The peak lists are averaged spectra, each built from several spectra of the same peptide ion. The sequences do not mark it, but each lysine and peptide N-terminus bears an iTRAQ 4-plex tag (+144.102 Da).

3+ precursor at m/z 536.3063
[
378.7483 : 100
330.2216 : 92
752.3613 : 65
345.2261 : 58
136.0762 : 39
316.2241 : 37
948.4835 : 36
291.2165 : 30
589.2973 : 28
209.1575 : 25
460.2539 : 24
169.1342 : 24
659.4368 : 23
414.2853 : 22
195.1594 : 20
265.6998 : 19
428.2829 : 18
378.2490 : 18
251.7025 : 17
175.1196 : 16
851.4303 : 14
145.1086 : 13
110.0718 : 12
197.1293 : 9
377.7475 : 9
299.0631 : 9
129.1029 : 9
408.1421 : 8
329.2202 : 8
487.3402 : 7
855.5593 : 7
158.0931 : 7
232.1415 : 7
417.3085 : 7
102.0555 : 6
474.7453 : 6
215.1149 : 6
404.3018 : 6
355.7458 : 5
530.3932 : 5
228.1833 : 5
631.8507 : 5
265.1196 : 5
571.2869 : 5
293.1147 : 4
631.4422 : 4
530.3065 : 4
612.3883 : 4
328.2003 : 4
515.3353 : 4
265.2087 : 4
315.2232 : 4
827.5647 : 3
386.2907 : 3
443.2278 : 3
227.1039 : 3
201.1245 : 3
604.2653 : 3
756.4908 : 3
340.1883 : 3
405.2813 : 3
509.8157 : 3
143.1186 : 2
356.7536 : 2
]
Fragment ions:
| m/z | ion |
|---|---|
| 175.1196 | y1 |
| 232.1415 | y2 |
| 345.2261 | y3 |
| 460.2539 | y4 |
| 589.2973 | y5 |
| 752.3613 | y6 |
| 851.4303 | y7 |
| 948.4835 | y8 |
| 474.7453 | y8 2+ |
| 417.3085 | b1 |
| 209.1575 | b1 2+ |
| 530.3932 | b2 |
| 265.6998 | b2 2+ |
| 659.4368 | b3 |
| 330.2216 | b3 2+ |
| 756.4908 | b4 |
| 378.7483 | b4 2+ |
| 855.5593 | b5 |
| 428.2829 | b5 2+ |
| 509.8157 | b6 2+ |
| 631.8507 | b8 2+ |
| 158.0931 | y1-NH3 |
| 215.1149 | y2-NH3 |
| 328.2003 | y3-NH3 |
| 443.2278 | y4-NH3 |
| 571.2869 | y5-H2O |
| 631.4422 | a3 |
| 827.5647 | a5 |
| 530.3065 | precursor-H2O 3+ |
| 169.1342 | internal PV-CO |
| 197.1293 | internal PV |
| 227.1039 | internal EP |
| 265.1196 | internal YE-CO |
| 293.1147 | internal YE |
| 340.1883 | internal LEP |
| 408.1421 | internal YED |
| 604.2653 | internal PVYED |
| 102.0555 | immonium E |
| 136.0762 | immonium Y |
| 145.1086 | cleaved tag |
Match: KLEPVYEDLGR (confidence 0.99)
Elemental formula: C67[13C]6H119N17[15N]2O21; Explained intensity: 75%; Bonds covered: 10 of 10

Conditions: Organism(s): Plasmodium falciparum. Note that fragmentation was by HCD.